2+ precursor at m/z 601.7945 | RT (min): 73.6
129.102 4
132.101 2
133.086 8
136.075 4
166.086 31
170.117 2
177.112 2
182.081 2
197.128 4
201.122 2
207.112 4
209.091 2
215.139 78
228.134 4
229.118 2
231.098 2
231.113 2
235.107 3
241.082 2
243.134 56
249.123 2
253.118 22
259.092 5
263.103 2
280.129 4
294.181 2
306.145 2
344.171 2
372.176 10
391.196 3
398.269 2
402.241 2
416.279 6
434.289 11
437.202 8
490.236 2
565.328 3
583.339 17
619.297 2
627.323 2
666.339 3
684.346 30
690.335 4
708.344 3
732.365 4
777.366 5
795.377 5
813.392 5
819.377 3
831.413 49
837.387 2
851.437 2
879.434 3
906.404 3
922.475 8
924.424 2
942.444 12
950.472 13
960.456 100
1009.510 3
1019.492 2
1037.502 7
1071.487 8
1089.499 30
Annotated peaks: 166.09 [y1], 215.14 [a2], 231.10 [int EE-CO], 235.11 [y2-H2O], 241.08 [int EE-H2O], 243.13 [b2], 253.12 [y2], 259.09 [int EE], 306.15 [y3-H2O], 372.18 [b3], 627.32 [y5], 666.34 [y6-H2O], 684.35 [y6], 732.37 [b6], 831.41 [y7], 851.44 [a7], 879.43 [b7], 922.48 [a8], 942.44 [y8-H2O], 950.47 [b8], 960.46 [y8], 1009.51 [a9], 1019.49 [b9-H2O], 1037.50 [b9], 1071.49 [y9-H2O], 1089.50 [y9]
Potential peptides:
* LEEFGRFASF (confidence 99%)
Error: -1.9 ppm | Matched intensity: 78% | Bonds covered: 9 of 9 | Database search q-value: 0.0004 | Measured neutral mass: 1201.574 Da

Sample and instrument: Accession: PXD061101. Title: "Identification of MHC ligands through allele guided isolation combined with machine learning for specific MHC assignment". The analysed material came from Homo sapiens. Sample conditions: strain: LP-1; material: cell line MHC class I immunopeptides; extract: 20% acetonitrile C18 elution. Protease digestion: not performed. Which instrument and fragmentation? Q Exactive and HCD.